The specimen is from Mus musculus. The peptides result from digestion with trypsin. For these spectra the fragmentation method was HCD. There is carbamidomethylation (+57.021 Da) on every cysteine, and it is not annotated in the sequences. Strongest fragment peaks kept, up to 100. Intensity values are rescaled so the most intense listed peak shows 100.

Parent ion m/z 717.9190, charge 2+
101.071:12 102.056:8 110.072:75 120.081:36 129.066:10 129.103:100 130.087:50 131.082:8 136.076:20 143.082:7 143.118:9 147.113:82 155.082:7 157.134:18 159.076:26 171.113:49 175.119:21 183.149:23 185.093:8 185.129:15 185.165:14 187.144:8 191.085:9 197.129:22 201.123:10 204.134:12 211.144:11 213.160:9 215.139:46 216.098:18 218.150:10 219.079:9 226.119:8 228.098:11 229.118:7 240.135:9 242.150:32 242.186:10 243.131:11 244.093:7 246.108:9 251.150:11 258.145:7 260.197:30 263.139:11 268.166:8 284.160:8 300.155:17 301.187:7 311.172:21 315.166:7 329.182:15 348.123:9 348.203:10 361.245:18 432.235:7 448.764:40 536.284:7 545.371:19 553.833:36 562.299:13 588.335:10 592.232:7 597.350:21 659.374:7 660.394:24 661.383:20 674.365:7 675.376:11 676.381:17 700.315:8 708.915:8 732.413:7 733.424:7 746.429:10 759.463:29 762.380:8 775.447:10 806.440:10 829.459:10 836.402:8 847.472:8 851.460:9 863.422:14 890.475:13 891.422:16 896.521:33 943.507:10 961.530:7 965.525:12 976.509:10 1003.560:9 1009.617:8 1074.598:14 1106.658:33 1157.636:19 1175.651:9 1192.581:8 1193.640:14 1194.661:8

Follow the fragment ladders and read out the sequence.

Charge 2+ and m/z 717.9190 put the neutral mass of the precursor at 1433.823 Da.

We read the y series from the C-terminus, starting from water plus a proton (19.018):
y1 147.113: +128.095 = K
y2 260.197: +113.084 = L/I
y3 361.245: +101.048 = T
y5 545.371: +184.126 = a gap, perhaps A + L/I
y6 660.394: +115.023 = D
y7 759.463: +99.069 = V
y8 896.521: +137.058 = H
y10 1106.658: +210.137 = a gap, perhaps L/I + P
The whole peptide (MH+) lies 328.17 above the last y ion, matching an unread stretch

b series, N-terminal end first, starting from the mass of a proton (1.007):
b2 171.113: +170.106 = a gap, perhaps A + V, or G + L/I
b3 242.150: +71.037 = A
b4 329.182: +87.032 = S
b 676.381: +347.199 = an unread stretch
b 775.447: +99.066 = V
b 890.475: +115.028 = D
b 1003.560: +113.085 = L/I
b 1074.598: +71.038 = A
b 1175.651: +101.053 = T
From: last b ion; to: whole peptide (MH+ - H2O); difference: 241.17 = a gap, perhaps K + L/I

Combined: <gap 170.106>AS<gap 210.137>HVDLATLK. These steps give only the mass of each gap. Read L as L or I.

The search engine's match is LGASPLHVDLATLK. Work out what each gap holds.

LG accounts for the 170.106 gap (calc. 170.106).
PL accounts for the 210.137 gap (calc. 210.137).
The whole peptide comes to 1433.824 Da, against 1433.823 measured.

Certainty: 0.99
Fragment annotation: 147.113 is y1 | 260.197 is y2 | 361.245 is y3 | 545.371 is y5 | 660.394 is y6 | 759.463 is y7 | 896.521 is y8 | 448.764 is y8++ | 1106.658 is y10 | 553.833 is y10++ | 597.350 is y11++ | 661.383 is y13++ | 171.113 is b2 | 242.150 is b3 | 329.182 is b4 | 676.381 is b7 | 775.447 is b8 | 890.475 is b9 | 1003.560 is b10 | 1074.598 is b11 | 1175.651 is b12 | 129.103 is y1-H2O | 130.087 is y1-NH3 | 242.186 is y2-H2O | 311.172 is b4-H2O | 1157.636 is b12-H2O | 143.118 is a2 | 301.187 is a4 | 708.915 is precursor-H2O++ | 101.071 is internal GA-CO | 129.066 is internal GA | 131.082 is internal AS-CO | 157.134 is internal LA-CO | 159.076 is internal AS | 183.149 is internal PL-CO | 185.093 is internal SP | 185.129 is internal LA | 187.144 is internal TL-CO | 197.129 is internal TL-H2O | 201.123 is internal DL-CO | 211.144 is internal PL | 215.139 is internal TL | 216.098 is internal GAS | 229.118 is internal DL | 251.150 is internal LH | 300.155 is internal DLA | 348.203 is internal PLH | 562.299 is internal PLHVD | 110.072 is immonium H